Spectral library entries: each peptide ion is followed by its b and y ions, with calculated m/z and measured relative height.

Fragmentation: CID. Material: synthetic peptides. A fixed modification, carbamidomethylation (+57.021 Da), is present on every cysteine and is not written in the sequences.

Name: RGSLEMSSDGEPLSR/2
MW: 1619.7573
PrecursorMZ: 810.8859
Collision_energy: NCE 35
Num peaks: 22
414.246 1 b(4)
472.288 51 y(4)
474.225 1 y(9)(2+)
543.289 10 b(5)
623.772 1 b(12)(2+)
658.352 98 y(6)
660.809 4 y(12)(2+)
674.329 3 b(6)
761.361 2 b(7)
773.379 2 y(7)
848.393 2 b(8)
860.411 2 y(8)
947.443 10 y(9)
963.420 100 b(9)
1020.441 4 b(10)
1078.483 10 y(10)
1149.484 53 b(11)
1207.526 2 y(11)
1359.621 3 b(13)
1407.642 1 y(13)
1446.653 4 b(14)
1464.663 5 y(14)

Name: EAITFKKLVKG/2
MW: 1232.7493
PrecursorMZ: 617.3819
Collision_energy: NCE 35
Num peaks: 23
201.087 4 b(2)
204.134 6 y(2)
303.203 3 y(3)
314.171 4 b(3)
409.742 2 b(7)(2+)
415.219 3 b(4)
416.287 5 y(4)
460.800 13 y(8)(2+)
466.284 4 b(8)(2+)
515.818 11 b(9)(2+)
517.342 22 y(9)(2+)
544.382 18 y(5)
552.861 18 y(10)(2+)
562.287 8 b(5)
579.866 100 b(10)(2+)
672.477 12 y(6)
690.382 5 b(6)
818.477 8 b(7)
819.545 15 y(7)
920.593 23 y(8)
931.561 10 b(8)
1030.630 25 b(9)
1033.677 4 y(9)

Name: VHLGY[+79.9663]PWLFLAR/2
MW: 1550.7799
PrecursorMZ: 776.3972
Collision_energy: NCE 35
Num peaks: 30
237.135 21 b(2)
246.156 4 y(2)
350.219 33 b(3)
359.240 10 y(3)
403.240 3 y(6)(2+)
407.240 7 b(4)
451.766 4 y(7)(2+)
467.205 2 b(7)(2+)
506.309 20 y(4)
523.747 5 b(8)(2+)
573.281 5 y(8)(2+)
597.281 3 b(9)(2+)
601.792 5 y(9)(2+)
619.393 9 y(5)
650.270 42 b(5)
653.823 5 b(10)(2+)
658.334 21 y(10)(2+)
689.341 5 b(11)(2+)
726.863 88 y(11)(2+)
747.323 8 b(6)
805.472 6 y(6)
902.525 69 y(7)
933.402 6 b(7)
1046.486 14 b(8)
1145.554 16 y(8)
1193.554 12 b(9)
1202.576 94 y(9)
1306.638 8 b(10)
1315.660 100 y(10)
1377.676 7 b(11)

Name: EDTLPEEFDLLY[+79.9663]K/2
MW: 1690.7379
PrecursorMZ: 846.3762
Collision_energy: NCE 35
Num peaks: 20
346.124 4 b(3)
390.142 5 y(2)
459.209 5 b(4)
503.227 4 y(3)
616.311 3 y(4)
617.276 25 y(9)(2+)
673.818 4 y(10)(2+)
685.304 1 b(6)
724.341 3 y(11)(2+)
731.338 4 y(5)
814.346 4 b(7)
878.406 5 y(6)
961.415 1 b(8)
1007.449 4 y(7)
1136.491 2 y(8)
1189.526 2 b(10)
1233.544 100 y(9)
1302.610 2 b(11)
1346.628 3 y(10)
1447.676 1 y(11)

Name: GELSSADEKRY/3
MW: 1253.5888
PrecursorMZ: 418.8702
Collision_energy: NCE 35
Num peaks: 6
187.071 11 b(2)
298.164 3 y(4)(2+)
300.155 3 b(3)
434.712 4 y(7)(2+)
478.228 33 y(8)(2+)
534.770 100 y(9)(2+)

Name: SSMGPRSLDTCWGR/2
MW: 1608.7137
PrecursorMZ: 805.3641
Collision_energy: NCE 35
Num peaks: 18
418.220 2 y(3)
578.250 3 y(4)
616.287 5 b(6)
624.301 2 y(10)(2+)
652.812 3 y(11)(2+)
679.298 100 y(5)
703.319 2 b(7)
718.332 4 y(12)(2+)
761.848 2 y(13)(2+)
794.325 7 y(6)
816.403 2 b(8)
907.409 4 y(7)
931.430 98 b(9)
994.441 10 y(8)
1032.478 3 b(10)
1192.509 6 b(11)
1378.588 3 b(12)
1435.609 4 b(13)

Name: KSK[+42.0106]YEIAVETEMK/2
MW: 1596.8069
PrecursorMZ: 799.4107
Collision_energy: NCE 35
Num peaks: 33
278.153 39 y(2)
386.240 12 b(3)
396.219 1 b(6)(2+)
404.199 2 y(7)(2+)
407.196 11 y(3)
431.737 14 b(7)(2+)
460.742 2 y(8)(2+)
481.271 6 b(8)(2+)
508.244 64 y(4)
525.263 3 y(9)(2+)
545.793 16 b(9)(2+)
549.303 18 b(4)
596.316 14 b(10)(2+)
637.286 48 y(5)
660.838 18 b(11)(2+)
678.346 28 b(5)
691.847 11 y(11)(2+)
726.358 4 b(12)(2+)
735.363 22 y(12)(2+)
736.355 62 y(6)
791.430 100 b(6)
807.392 66 y(7)
862.467 36 b(7)
920.476 71 y(8)
961.535 62 b(8)
1049.518 75 y(9)
1090.578 49 b(9)
1191.626 14 b(10)
1212.582 90 y(10)
1320.668 68 b(11)
1382.687 22 y(11)
1451.709 40 b(12)
1469.719 85 y(12)

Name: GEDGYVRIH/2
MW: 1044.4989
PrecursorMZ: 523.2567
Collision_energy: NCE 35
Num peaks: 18
156.077 14 y(1)
187.071 16 b(2)
262.669 3 y(4)(2+)
269.161 14 y(2)
302.098 9 b(3)
344.200 4 y(5)(2+)
359.120 5 b(4)
372.711 85 y(6)(2+)
389.180 4 b(7)(2+)
425.262 52 y(3)
430.225 100 y(7)(2+)
494.746 18 y(8)(2+)
621.251 8 b(6)
687.394 19 y(5)
744.415 30 y(6)
777.353 19 b(7)
859.442 37 y(7)
890.437 43 b(8)

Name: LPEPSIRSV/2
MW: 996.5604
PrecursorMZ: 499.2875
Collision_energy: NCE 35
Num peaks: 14
205.118 1 y(2)
211.144 12 b(2)
281.171 2 y(5)(2+)
329.698 8 y(6)(2+)
340.187 26 b(3)
361.219 10 y(3)
397.232 2 b(7)(2+)
440.748 2 b(8)(2+)
442.745 87 y(8)(2+)
474.303 2 y(4)
561.336 6 y(5)
658.388 100 y(6)
787.431 25 y(7)
884.484 5 y(8)